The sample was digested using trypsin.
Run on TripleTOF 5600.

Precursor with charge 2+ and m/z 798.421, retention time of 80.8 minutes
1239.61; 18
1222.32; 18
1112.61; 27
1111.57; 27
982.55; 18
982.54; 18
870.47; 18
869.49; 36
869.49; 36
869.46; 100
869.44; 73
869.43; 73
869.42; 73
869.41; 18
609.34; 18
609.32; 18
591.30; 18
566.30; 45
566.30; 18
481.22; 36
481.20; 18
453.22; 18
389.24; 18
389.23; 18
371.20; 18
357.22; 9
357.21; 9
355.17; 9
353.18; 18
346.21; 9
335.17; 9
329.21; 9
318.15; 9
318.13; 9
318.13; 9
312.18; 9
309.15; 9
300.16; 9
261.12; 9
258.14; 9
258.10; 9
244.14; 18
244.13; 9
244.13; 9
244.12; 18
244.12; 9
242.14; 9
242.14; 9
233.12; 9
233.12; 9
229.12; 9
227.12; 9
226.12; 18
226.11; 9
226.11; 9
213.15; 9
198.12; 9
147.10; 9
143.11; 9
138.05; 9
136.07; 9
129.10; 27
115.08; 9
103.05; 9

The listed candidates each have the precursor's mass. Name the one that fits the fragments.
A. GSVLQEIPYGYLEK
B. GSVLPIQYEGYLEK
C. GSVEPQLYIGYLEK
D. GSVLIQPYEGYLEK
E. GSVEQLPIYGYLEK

Answer: A
Compare the matched b and y ions: 8 for A, 5 for B, 3 for C, 5 for D and 4 for E.

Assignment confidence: high
Annotation: 389.24 y_3; 609.32 y_5; 869.44 y_7; 982.54 y_8; 1111.57 y_9; 1239.61 y_10; 244.13 b_3; 357.21 b_4; 258.14 y_2-H2O; 591.30 y_5-H2O; 226.12 b_3-H2O